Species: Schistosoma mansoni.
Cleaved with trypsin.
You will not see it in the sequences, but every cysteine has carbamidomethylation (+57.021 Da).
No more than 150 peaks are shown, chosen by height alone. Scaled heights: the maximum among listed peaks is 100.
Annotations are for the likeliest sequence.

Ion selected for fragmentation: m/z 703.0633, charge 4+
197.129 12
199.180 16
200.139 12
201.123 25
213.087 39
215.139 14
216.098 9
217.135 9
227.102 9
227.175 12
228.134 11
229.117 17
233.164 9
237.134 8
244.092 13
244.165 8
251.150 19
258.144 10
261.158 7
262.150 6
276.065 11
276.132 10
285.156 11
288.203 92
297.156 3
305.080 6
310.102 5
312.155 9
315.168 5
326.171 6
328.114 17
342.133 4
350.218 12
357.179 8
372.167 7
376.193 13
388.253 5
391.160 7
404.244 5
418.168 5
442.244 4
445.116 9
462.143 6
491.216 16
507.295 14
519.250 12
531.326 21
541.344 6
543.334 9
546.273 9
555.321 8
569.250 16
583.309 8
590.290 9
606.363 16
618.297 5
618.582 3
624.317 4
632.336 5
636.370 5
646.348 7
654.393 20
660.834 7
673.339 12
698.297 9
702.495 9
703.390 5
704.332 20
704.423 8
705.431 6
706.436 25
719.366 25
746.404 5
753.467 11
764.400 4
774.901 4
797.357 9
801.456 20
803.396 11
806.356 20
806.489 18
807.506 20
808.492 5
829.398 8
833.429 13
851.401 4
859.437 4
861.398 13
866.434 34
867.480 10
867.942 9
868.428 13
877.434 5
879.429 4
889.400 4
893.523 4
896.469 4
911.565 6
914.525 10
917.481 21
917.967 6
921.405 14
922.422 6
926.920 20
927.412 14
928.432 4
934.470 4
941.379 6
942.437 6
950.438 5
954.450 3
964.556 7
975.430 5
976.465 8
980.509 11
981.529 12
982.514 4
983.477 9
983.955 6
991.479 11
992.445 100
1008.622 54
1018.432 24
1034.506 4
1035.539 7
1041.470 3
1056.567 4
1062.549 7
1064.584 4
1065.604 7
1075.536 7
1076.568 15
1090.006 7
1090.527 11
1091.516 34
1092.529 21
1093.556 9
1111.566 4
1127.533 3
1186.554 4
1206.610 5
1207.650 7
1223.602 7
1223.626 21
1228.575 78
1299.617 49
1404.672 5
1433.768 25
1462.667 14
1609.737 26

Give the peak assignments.
mz,ion
288.203,y2 +LR
531.326,y4 +KD
646.348,y5 +D
921.405,y7 +DC
992.445,y8 +A
1091.516,y9 +V
1228.575,y10 +H
1299.617,y11 +A
1462.667,y12 +Y
1609.737,y13 +F
926.920,y15^2+ +NE
983.477,y16^2+ +I
315.168,y5-NH3^2+
975.430,y8-NH3
861.398,y14-NH3^2+
326.171,int PDI
328.114,int DPD
357.179,int INE
372.167,int YAH
391.160,int NEF
462.143,int WCD

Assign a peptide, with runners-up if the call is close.
GLWCDPDINEFYAHVADCDKDLR
Confidence in the match: 0.99

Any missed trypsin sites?
1 altogether: after K20.

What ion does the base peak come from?
The m/z 992.445 peak is y8, meaning the last 8 residues (ADCDKDLR), charge 1+.